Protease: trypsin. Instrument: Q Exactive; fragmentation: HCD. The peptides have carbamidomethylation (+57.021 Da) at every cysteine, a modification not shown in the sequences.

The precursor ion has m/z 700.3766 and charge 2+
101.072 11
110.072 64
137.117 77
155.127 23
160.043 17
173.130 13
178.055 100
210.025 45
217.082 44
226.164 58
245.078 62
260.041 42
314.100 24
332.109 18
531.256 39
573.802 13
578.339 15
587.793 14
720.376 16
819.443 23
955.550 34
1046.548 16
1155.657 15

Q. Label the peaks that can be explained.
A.
- y1 +K(+8), 155.127
- y2 +A, 226.164
- y6, 720.376
- y7 +V, 819.443
- y8 +K(+8), 955.550
- y10 +SL, 1155.657
- y10(2+), 578.339
- b2 +DE, 245.078
- b3 +S, 332.109
- b9(2+), 531.256
- b10(2+) +L, 587.793
- y1-H2O, 137.117
- b3-H2O, 314.100
- a2, 217.082
- imm(H), 110.072

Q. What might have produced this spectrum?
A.
#1 DESLK(+8)VDEHLAK(+8) | confident

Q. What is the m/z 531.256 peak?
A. The peak at m/z 531.256 comes from b9(2+), that is, the first 9 residues (DESLKVDEH), charge 2+.

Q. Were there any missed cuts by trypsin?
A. None.

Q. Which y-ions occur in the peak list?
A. y1, y2, y6, y7, y8 and y10.